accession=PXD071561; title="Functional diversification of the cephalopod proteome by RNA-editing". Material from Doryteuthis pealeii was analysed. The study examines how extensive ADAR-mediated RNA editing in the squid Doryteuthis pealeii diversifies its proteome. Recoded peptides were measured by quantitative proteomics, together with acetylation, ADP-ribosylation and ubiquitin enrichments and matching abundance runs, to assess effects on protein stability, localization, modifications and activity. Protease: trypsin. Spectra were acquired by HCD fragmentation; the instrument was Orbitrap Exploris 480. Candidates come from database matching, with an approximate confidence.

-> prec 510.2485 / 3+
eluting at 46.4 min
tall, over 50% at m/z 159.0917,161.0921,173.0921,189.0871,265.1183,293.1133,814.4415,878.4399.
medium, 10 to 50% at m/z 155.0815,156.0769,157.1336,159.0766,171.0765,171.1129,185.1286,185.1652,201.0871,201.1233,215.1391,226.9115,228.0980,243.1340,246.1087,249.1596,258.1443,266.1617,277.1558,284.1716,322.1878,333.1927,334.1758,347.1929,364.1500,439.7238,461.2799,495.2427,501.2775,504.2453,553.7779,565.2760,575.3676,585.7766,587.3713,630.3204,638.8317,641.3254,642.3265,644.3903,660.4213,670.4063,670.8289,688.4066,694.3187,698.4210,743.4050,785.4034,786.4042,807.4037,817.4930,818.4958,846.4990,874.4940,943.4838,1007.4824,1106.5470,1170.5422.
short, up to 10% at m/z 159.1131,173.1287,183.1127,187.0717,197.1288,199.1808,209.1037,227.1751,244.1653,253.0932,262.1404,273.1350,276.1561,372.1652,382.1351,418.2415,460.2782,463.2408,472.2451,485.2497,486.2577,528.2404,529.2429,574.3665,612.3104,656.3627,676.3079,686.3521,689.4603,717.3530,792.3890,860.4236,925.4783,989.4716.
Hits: {"STGIYEALEM[+15.9949]RDK": 0.99}
Chemical formula: C64H105N17O24S
Monoisotopic mass: 1527.7239 Da
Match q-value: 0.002
Source protein: Enolase (O02654)
Position in protein: 40-52
Measured neutral mass: 1527.724 Da
Peak labels: a2 161.0921 | b2-H2O 171.0765 | b2 189.0871 | b3-H2O 228.0980 | b3 246.1087 | y2 262.1404 | internal GIY 334.1758 | internal YEA 364.1500 | y3 418.2415 | y7²⁺ 439.7238 | y8-CH4SO²⁺ 472.2451 | y8-H2O²⁺ 495.2427 | y4-CH4SO 501.2775 | y8²⁺ 504.2453 | y9-CH4SO²⁺ 553.7779 | y4 565.2760 | y9²⁺ 585.7766 | y5-CH4SO 630.3204 | y11-CH4SO²⁺ 638.8317 | y11²⁺ 670.8289 | y5-H2O 676.3079 | y5 694.3187 | y6-CH4SO 743.4050 | y6 807.4037 | y7-CH4SO 814.4415 | y7-H2O 860.4236 | y7 878.4399 | y8-CH4SO 943.4838 | y8-H2O 989.4716 | y8 1007.4824 | y9-CH4SO 1106.5470 | y9 1170.5422